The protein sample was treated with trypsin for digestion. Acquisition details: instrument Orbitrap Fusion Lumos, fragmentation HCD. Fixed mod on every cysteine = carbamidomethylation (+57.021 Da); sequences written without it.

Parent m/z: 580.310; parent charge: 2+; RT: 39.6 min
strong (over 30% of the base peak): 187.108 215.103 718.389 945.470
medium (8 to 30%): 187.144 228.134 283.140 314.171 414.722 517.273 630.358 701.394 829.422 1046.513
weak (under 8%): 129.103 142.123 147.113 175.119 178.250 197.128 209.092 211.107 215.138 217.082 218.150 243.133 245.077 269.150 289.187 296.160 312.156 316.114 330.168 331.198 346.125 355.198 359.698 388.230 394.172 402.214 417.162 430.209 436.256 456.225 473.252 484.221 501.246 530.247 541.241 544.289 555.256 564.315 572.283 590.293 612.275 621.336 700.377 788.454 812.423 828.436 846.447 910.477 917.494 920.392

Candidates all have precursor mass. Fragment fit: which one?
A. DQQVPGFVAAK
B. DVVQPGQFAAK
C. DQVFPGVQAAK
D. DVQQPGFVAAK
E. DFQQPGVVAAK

B, namely DVVQPGQFAAK.

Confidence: firm
Marked peaks: 147.113 (y(1)+), 218.150 (y(2)+), 289.187 (y(3)+), 436.256 (y(4)+), 564.315 (y(5)+), 621.336 (y(6)+), 718.389 (y(7)+), 359.698 (y(7)++), 846.447 (y(8)+), 215.103 (b(2)+), 314.171 (b(3)+), 129.103 (y(1)-H2O+), 829.422 (y(8)-NH3+), 296.160 (b(3)-H2O+), 187.108 (a(2)+), 228.134 (int(VQ)), 283.140 (int(QPG)), 430.209 (int(PGQF)), 501.246 (int(PGQFA)), 572.283 (int(PGQFAA))
Probably mixed in: ITDEALEAAAR/2 at m/z 580.30, with 175.119 (y(1)+), 215.138 (b(2)+), 330.168 (b(3)+), 388.230 (y(4)+), 517.273 (y(5)+), 530.247 (b(5)+), 630.358 (y(6)+), 701.394 (y(7)+), 945.470 (y(9)+), 1046.513 (y(10)+)